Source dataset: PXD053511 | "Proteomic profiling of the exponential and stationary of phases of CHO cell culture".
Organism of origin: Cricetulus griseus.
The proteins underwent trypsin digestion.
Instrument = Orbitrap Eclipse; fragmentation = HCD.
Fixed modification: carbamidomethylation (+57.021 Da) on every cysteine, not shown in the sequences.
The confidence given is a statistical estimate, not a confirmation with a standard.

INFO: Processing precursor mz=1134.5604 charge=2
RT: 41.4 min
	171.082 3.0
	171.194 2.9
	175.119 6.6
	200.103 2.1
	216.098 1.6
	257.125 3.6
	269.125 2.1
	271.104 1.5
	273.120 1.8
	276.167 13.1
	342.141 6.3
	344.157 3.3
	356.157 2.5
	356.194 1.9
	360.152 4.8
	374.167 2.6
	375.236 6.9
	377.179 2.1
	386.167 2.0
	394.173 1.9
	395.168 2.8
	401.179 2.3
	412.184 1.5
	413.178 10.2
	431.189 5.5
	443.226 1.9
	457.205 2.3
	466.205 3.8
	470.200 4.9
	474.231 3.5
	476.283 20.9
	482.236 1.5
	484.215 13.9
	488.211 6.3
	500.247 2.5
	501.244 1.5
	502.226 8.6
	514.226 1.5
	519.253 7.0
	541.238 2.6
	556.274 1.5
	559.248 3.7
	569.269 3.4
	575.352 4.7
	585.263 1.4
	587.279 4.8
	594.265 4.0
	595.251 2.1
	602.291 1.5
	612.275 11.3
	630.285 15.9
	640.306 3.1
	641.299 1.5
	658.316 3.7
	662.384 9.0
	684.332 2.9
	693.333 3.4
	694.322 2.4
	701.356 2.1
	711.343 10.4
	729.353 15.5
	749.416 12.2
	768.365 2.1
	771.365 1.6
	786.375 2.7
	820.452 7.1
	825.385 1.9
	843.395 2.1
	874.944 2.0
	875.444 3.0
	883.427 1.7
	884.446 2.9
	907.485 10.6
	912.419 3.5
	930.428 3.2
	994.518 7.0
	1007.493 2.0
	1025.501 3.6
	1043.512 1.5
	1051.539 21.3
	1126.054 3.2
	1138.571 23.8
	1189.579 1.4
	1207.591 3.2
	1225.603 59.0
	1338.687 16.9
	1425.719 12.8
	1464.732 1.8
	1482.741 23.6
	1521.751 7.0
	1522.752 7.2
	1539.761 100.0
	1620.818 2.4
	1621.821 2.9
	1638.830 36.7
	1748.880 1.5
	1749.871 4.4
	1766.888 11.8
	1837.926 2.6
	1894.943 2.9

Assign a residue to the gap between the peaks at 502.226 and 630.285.
They sit 128.059 apart, and that matches glutamine (Q) (residue mass 128.059).

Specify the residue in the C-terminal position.
Arginine, symbol R.

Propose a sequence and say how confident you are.
AASGSGAQVGGSISSGSSASSVTVTR [almost certain, 99%]

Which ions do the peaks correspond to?
175.119,y1
200.103,AQ internal
216.098,ASG internal
257.125,GAQ internal
269.125,b4-H2O
273.120,GSGA internal
276.167,y2
344.157,SGAQ internal
356.157,b5-H2O
356.194,GAQV internal
374.167,b5
375.236,y3
413.178,b6-H2O
431.189,b6
474.231,a7
476.283,y4
484.215,b7-H2O
502.226,b7
575.352,y5
602.291,a8
612.275,b8-H2O
630.285,b8
662.384,y6
701.356,a9
711.343,b9-H2O
729.353,b9
749.416,y7
768.365,b10-H2O
786.375,b10
820.452,y8
825.385,b11-H2O
843.395,b11
874.944,y19-H2O²⁺
875.444,y19-H2O²⁺+i
907.485,y9
912.419,b12-H2O
930.428,b12
994.518,y10
1025.501,b13-H2O
1043.512,b13
1051.539,y11
1126.054,precursor-NH3²⁺
1138.571,y12
1207.591,y13-H2O
1225.603,y13
1338.687,y14
1425.719,y15
1464.732,y16-H2O
1482.741,y16
1521.751,y17-H2O
1522.752,y17-H2O+i
1539.761,y17
1620.818,y18-H2O
1621.821,y18-H2O+i
1638.830,y18
1748.880,y19-H2O
1749.871,y19-NH3
1766.888,y19
1837.926,y20
1894.943,y21

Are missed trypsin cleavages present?
No missed cleavages.